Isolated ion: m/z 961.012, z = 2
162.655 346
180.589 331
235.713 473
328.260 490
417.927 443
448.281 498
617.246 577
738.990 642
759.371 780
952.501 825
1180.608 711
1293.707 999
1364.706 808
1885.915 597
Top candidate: VTGEGLALDIVDTFLETK
Estimated confidence: 60%
Also possible: none of these (40%)
Observed mass: 1920.009 Da
Peak identities: y8 at 952.501; y10 at 1180.608; y11 at 1293.707; y12 at 1364.706

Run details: The study covers Anaerostipes caccae and Pseudoramibacter alactolyticus. Recorded for this sample: material: cells; time: mid-exponential phase. The digestion used trypsin. The fragmentation method was HCD, and the measurements were made on Q Exactive.